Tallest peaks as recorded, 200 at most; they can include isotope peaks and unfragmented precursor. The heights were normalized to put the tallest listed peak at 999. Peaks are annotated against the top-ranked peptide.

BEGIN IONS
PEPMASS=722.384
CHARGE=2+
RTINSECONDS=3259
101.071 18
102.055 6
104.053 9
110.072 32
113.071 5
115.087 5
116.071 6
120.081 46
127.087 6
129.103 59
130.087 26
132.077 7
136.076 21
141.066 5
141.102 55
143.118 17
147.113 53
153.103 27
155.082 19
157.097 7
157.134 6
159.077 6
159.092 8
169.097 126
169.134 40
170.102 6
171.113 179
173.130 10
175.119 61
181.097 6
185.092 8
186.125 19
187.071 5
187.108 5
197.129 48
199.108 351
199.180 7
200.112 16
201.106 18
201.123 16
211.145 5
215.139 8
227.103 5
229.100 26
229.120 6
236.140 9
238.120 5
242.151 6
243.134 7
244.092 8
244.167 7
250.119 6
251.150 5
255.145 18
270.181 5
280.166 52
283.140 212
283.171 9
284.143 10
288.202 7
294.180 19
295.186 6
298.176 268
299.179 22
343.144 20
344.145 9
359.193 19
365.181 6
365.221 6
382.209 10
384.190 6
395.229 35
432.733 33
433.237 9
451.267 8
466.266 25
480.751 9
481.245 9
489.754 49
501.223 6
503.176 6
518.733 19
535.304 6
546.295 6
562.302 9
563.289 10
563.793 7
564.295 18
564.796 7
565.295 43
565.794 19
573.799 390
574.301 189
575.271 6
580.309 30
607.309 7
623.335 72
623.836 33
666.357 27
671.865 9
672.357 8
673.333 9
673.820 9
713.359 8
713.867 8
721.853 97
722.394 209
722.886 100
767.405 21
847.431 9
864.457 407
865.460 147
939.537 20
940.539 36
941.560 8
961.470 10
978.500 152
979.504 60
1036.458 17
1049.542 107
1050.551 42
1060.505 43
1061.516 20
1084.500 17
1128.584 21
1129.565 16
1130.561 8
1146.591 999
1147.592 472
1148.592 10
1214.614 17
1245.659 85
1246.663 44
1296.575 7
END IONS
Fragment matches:
- immonium Y, 136.076
- int. PA-CO, 141.102
- int. PA, 169.097
- int. PV-CO, 169.134
- int. PA isotope, 170.102
- a2, 171.113
- y1, 175.119
- b2-H2O, 181.097
- int. PV, 197.129
- b2, 199.108
- b2 isotope, 200.112
- a3, 270.181
- b3-H2O, 280.166
- int. PAN, 283.140
- int. PAN isotope, 284.143
- y2, 288.202
- int. PVP, 294.180
- int. PVP isotope, 295.186
- b3, 298.176
- b3 isotope, 299.179
- int. PVPA, 365.221
- int. VPAN, 382.209
- int. ANPT, 384.190
- b4, 395.229
- y7^2+, 432.733
- y7^2+ isotope, 433.237
- y3, 451.267
- b5, 466.266
- y8-H2O^2+, 480.751
- y8-NH3^2+, 481.245
- y8^2+, 489.754
- b6-H2O, 562.302
- y10^2+, 573.799
- y10^2+ isotope, 574.301
- b6, 580.309
- y11^2+, 623.335
- y11^2+ isotope, 623.836
- y5, 666.357
- y12^2+, 671.865
- y6, 767.405
- y7-NH3, 847.431
- y7, 864.457
- y7 isotope, 865.460
- y8-NH3, 961.470
- y8, 978.500
- y8 isotope, 979.504
- y9, 1049.542
- y9 isotope, 1050.551
- y10-H2O, 1128.584
- y10-NH3, 1129.565
- y10-NH3 isotope, 1130.561
- y10, 1146.591
- y10 isotope, 1147.592
- y10 2nd isotope, 1148.592
- y11, 1245.659
- y11 isotope, 1246.663
Best match: TPVPANPTTNYLR
Match probability: 0.99
Modifications: none
Chemical formula: C64H102N18O20
Theoretical neutral mass: 1442.7518 Da
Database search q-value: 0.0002
Residues the ladder does not order: T9-N10

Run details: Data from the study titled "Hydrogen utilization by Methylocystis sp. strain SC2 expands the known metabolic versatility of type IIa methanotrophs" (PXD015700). Sample species: Methylocystis hydrogenophila. Recorded for this sample: strain: SC2; material: cells. Protease: trypsin. The mass spectrometer used for acquisition was Q Exactive.